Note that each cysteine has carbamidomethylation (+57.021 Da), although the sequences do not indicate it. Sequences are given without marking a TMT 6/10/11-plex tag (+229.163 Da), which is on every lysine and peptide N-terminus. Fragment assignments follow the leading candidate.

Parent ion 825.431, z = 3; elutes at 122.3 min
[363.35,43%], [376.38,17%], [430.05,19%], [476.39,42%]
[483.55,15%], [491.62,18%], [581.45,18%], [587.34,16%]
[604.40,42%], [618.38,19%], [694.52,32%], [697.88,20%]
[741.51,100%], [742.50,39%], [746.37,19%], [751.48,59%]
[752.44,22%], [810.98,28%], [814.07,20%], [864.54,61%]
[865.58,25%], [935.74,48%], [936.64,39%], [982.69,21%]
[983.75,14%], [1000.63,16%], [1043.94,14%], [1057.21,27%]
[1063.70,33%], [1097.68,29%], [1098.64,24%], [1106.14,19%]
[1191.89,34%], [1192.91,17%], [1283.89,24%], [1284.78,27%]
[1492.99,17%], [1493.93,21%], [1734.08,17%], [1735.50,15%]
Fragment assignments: y3 = 363.35; b5^2 = 376.38; y4 = 476.39; b3 = 581.45; y5-17 or b9-18^2 = 587.34; y5 = 604.40; b4 = 694.52; y6 = 741.51; y6 13C = 742.50; b5 = 751.48; b5 13C = 752.44; b12^2 = 810.98; b6 = 864.54; b6 13C = 865.58; b7 = 935.74; y8 = 982.69; y8 13C = 983.75; b8 = 1063.70; y9 = 1097.68; y9 13C = 1098.64; b9 = 1191.89; b9 13C = 1192.91; y10 = 1283.89; b11 = 1492.99; b13 = 1734.08
Candidates, best first:
#1 YSTIGLAQQWDQLHQLGMR (prob. 0.99)
PTMs: only the fixed ones | Molecular formula: C107[13C]4H173N30[15N]O31S | Explained intensity: 73% | Neutral mass: 2473.271 Da | Residues whose order the peaks leave open: Y1-T3, G17-R19

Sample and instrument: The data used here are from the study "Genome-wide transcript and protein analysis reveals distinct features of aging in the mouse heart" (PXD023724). The analysed material came from Mus musculus. Cross-sectional aging study of hearts from genetically diverse Diversity Outbred mice at 6, 12 and 18 months of age, combining transcriptome and TMT proteome data to find age-related changes and genetic loci modulating them. Ten mice of mixed age and sex were labelled per TMT 10-plex batch, and each batch was fractionated. Digest: trypsin. The fragmentation method was CID, and the measurements were made on Orbitrap Fusion. Fragment tolerance: 0.5 m/z.